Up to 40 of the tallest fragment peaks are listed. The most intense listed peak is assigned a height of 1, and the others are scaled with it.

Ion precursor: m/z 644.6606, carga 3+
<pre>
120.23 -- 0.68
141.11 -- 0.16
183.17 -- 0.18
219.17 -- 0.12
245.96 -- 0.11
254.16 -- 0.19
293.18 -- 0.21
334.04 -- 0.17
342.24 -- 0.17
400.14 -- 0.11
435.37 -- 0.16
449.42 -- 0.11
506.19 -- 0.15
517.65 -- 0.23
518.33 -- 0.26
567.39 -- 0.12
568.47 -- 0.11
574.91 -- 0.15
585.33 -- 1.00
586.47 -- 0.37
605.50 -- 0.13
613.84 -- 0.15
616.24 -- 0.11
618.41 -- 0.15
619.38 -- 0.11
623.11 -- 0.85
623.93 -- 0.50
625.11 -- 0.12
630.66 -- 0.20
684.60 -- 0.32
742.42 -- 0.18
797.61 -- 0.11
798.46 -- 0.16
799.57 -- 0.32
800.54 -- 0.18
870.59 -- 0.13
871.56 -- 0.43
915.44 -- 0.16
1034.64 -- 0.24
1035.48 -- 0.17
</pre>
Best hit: GHFFEPTVFADVPLEAR
Estimated confidence: high, 99%
Molecular formula: C91H130N22O25
Theoretical neutral mass: 1930.9577 Da
Precursor mass error: +1.1 ppm
Intensity explained: 43%
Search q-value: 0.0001
Ions assigned:
mz,ion
585.33,y5
293.18,y5 2+
684.60,y6 +V
799.57,y7 +D
870.59,y8 +A
342.24,b3 +GHF
618.41,b5 +FE
915.44,b8 +PTV
798.46,b7-H2O
449.42,b8-H2O 2+
567.39,b10 2+ or y5-H2O
120.23,imm(F)
586.47,y5 isotope
800.54,y7 isotope

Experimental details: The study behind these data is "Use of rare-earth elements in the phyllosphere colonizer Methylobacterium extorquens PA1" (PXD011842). The material is from Methylorubrum extorquens PA1. Digestion: trypsin. Instrument: Orbitrap Fusion, HCD. Fragment tolerance: 0.5 m/z.